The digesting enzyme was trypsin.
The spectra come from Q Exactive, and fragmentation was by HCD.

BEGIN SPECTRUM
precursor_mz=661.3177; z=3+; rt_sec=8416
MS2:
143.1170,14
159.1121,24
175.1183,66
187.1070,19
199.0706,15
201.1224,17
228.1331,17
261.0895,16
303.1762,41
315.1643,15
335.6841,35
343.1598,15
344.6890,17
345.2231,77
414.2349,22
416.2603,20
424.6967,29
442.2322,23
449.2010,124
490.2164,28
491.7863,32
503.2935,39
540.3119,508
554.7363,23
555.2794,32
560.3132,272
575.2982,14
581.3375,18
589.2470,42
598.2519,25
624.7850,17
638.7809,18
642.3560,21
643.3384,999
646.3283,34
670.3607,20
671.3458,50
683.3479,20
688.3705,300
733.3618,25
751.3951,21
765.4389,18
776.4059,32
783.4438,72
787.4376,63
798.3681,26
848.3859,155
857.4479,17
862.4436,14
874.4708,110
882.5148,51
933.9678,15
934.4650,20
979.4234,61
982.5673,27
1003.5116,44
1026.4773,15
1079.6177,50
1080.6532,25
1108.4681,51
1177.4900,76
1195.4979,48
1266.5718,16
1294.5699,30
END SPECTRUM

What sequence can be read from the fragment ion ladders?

The 3+ precursor at m/z 661.3177 corresponds to a neutral mass of 1980.931 Da.

y ladder from the C-terminus, baseline water + proton = 19.018:
y1 175.1183: +156.1005 = R
y2 303.1762: +128.0579 = Q
y3 416.2603: +113.0841 = L/I
y4 503.2935: +87.0332 = S
y5 560.3132: +57.0197 = G
y6 688.3705: +128.0573 = Q
y7 787.4376: +99.0671 = V
y8 874.4708: +87.0332 = S
y9 1003.5116: +129.0408 = E
The gap from the last y ion to the whole peptide (MH+) is 978.43, which corresponds to unidentified residues

From the N-terminus, the b series, with one proton (1.007) as its origin:
b ion 646.3283: +645.3210 = unidentified residues
b ion 733.3618: +87.0335 = S
b ion 848.3859: +115.0241 = D
b ion 979.4234: +131.0375 = M
b ion 1108.4681: +129.0447 = E
b ion 1195.4979: +87.0298 = S
b ion 1294.5699: +99.0720 = V

From these steps alone: <645.3210>SDMESVQGSLQR. Read L as L or I.

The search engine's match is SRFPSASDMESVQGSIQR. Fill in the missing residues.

- SRFPSA: calculated 645.323, observed 645.3210
The whole peptide comes to 1980.932 Da, against 1980.931 measured.

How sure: 0.99
Annotation: 159.1121 = int SV-CO, 175.1183 = y1+, 187.1070 = int SV, 201.1224 = int SI, 228.1331 = int VQ, 261.0895 = int ME, 303.1762 = y2+, 315.1643 = int SVQ, 335.6841 = y6-H2O++, 343.1598 = int PSAS, 344.6890 = y6++, 416.2603 = y3+, 424.6967 = b8++, 490.2164 = b9++, 503.2935 = y4+, 554.7363 = b10++, 560.3132 = y5+, 589.2470 = b11-H2O++, 598.2519 = b11++, 638.7809 = b12-H2O++, 646.3283 = b6+, 670.3607 = y6-H2O+, 671.3458 = y6-NH3+, 688.3705 = y6+, 733.3618 = b7+, 787.4376 = y7+, 848.3859 = b8+, 857.4479 = y8-NH3+, 874.4708 = y8+, 979.4234 = b9+, 1003.5116 = y9+, 1108.4681 = b10+, 1177.4900 = b11-H2O+, 1195.4979 = b11+, 1266.5718 = a12+, 1294.5699 = b12+